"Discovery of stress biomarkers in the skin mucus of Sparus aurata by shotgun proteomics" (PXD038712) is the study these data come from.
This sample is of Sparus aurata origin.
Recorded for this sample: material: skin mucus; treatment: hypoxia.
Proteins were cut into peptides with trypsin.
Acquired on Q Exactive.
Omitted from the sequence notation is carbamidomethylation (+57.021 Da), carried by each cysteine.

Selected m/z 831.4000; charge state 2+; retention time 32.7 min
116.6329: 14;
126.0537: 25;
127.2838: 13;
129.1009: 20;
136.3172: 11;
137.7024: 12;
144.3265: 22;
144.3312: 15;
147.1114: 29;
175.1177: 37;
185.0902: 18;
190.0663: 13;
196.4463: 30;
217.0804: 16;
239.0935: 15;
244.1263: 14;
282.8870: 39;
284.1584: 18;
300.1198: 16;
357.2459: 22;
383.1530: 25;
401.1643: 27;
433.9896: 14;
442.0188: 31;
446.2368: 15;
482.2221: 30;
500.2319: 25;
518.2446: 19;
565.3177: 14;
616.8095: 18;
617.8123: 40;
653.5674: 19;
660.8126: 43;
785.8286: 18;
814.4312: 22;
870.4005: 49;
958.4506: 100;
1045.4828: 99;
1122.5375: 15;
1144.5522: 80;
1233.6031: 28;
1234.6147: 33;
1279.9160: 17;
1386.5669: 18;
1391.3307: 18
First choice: SETTVVSPGTEGAPSSR (prob. 0.90)
Modifications: none
Chemical formula: C67H112N20O29
Calculated mass: 1660.7904 Da
Mass error: -3.0 ppm
Explained intensity: 37%
Bonds covered: 6 of 16
Source protein: LIM domain and actin-binding protein 1-like (LOC115584052, A0A671YEX2)
Neutral mass: 1660.785 Da
What each peak is:
m/z 175.1177: y_1
m/z 446.2368: y_4
m/z 958.4506: y_10
m/z 1045.4828: y_11
m/z 1144.5522: y_12
m/z 217.0804: b_2
m/z 518.2446: b_5
m/z 300.1198: b_3-H2O
m/z 401.1643: b_4-H2O
m/z 500.2319: b_5-H2O
m/z 284.1584: int VSP